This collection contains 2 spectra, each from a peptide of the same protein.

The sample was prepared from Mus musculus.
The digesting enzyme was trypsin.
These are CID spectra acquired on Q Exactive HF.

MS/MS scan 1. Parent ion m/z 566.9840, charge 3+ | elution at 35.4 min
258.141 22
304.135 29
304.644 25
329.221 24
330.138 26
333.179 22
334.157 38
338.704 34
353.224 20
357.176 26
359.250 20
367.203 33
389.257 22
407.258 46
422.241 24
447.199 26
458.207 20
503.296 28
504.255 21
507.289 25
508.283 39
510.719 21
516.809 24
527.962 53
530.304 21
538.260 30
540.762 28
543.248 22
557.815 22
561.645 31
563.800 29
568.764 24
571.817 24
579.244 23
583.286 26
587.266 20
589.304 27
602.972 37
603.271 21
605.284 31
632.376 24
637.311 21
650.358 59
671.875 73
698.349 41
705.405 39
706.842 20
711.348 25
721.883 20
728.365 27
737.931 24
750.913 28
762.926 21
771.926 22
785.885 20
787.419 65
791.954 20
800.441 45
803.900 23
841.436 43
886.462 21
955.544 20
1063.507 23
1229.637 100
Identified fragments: 330.14 int SQN; 503.30 y4; 571.82 y9^2; 650.36 y5; 671.88 y11^2; 762.93 y13-H2O^2; 771.93 y13^2; 787.42 y6; 800.44 y14^2; 1229.64 y10
Candidates, best first:
- VGSLLSQNIHFWIGK: high

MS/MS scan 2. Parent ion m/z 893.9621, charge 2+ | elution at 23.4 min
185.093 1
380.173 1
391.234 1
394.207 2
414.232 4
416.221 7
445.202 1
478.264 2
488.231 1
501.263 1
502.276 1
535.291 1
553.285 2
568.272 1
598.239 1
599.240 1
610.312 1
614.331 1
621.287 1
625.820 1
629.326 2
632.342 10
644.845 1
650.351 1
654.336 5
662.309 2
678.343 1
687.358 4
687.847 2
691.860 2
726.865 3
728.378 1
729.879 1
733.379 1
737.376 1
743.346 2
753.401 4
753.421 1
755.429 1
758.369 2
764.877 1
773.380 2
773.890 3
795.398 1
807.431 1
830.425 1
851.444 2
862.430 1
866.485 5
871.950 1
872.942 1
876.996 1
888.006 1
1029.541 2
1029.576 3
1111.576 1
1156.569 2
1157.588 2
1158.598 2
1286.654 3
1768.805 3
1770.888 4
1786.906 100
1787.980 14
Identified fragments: 416.22 y4; 501.26 b6; 553.29 y5; 629.33 b7; 654.34 y6; 729.88 y13^2; 753.40 y7; 758.37 b8; 764.88 y14-NH3^2; 773.38 y14^2; 866.49 y8; 1029.54 y9; 1158.60 y10; 1286.65 y11; 1786.91 precursor
Candidates, best first:
- GALSTAQEYLVTHPSGR: high

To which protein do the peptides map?
Advillin (Avil, O88398).

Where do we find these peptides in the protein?
VGSLLSQNIHFWIGK (51-65), GALSTAQEYLVTHPSGR (670-686).

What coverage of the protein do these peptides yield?
In residues: 32 of 819, or 4%.